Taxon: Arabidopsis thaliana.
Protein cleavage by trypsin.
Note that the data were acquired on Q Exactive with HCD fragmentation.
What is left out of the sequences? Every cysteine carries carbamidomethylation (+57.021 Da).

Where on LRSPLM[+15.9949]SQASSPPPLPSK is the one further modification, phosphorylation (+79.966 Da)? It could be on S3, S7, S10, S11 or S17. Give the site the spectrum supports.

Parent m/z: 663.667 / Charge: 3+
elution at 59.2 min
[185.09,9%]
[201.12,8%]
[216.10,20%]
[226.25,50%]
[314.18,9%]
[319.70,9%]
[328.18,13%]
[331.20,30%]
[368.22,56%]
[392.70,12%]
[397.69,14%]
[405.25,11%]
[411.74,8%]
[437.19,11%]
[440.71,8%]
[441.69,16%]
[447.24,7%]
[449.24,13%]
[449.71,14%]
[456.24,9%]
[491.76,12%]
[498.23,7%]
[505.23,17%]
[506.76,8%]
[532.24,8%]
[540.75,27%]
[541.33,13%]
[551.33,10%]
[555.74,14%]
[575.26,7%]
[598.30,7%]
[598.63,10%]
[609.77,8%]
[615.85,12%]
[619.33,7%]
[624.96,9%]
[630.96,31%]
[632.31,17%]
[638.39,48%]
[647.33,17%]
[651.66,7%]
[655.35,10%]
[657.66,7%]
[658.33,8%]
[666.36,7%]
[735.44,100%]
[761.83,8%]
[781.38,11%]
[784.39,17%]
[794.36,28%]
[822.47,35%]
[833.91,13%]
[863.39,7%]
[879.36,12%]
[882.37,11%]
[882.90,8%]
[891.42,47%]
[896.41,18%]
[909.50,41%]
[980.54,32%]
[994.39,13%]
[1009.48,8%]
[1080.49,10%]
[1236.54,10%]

Placement on S3 fits b6++ at 397.69, b5+ at 647.33 and b6+ at 794.36; placement on S7 does not. S3 accounts for b6+ at 794.36, y9+ at 909.50 and y10+ at 980.54, which S10 cannot do. y8+ at 822.47, y9+ at 909.50 and y10+ at 980.54 will fit S3 but will not fit S11. With the modification at S3, the peptide reads LRS[+79.9663]PLM[+15.9949]SQASSPPPLPSK.

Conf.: 99%
Explained peaks:
y3+	331.20
y5+	541.33
y6+	638.39
y6++	319.70
y7+	735.44
y7++	368.22
y8+	822.47
y8++	411.74
y9+	909.50
y10+	980.54
b3+	437.19
b5+	647.33
b6+	794.36
b6++	397.69
b8++	505.23
b9+	1080.49
b9++	540.75
b7-H2O+	863.39
b8-H3PO4++	456.24
b9-H3PO4++	491.76
b9-NH3++	532.24
b10-H2O++	575.26
b11-H2O+	1236.54
a5+	619.33
parent-H2O+++	657.66
int SP	185.09
int SQ	216.10
int PPPL	405.25